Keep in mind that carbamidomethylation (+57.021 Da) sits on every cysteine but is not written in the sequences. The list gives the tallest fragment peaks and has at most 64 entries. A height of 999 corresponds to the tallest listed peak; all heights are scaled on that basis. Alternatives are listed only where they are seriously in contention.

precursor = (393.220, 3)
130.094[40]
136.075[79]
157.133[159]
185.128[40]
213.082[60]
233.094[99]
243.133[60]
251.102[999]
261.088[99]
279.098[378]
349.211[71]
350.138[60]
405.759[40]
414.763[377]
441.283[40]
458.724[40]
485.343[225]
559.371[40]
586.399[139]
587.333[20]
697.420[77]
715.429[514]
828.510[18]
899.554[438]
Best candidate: DYAIETPLKK, very high
Monoisotopic mass: 1176.6390 Da
Intensity explained: 93%
Backbone bonds with an ion: 5 of 9
Protein match: alpha-amylase (LOC101492411, A0A1S2Z480)
Residues: 159-168
Measured neutral mass: 1176.638 Da
Order not shown by the fragments: D1-Y2, P7-K10
Peak labels: y4 = 485.34; y5 = 586.40; y6 = 715.43; y7 = 828.51; y7++ = 414.76; y8 = 899.55; b2 = 279.10; b3 = 350.14; y6-H2O = 697.42; y6-H2O++ = 349.21; y7-H2O++ = 405.76; y8-H2O++ = 441.28; b2-H2O = 261.09; a2 = 251.10; int. AI-CO = 157.13; int. AI = 185.13; int. IE = 243.13; immonium Y = 136.08

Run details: Species: Cicer arietinum. The protease used was trypsin. Mass spectrometer: TripleTOF 6600.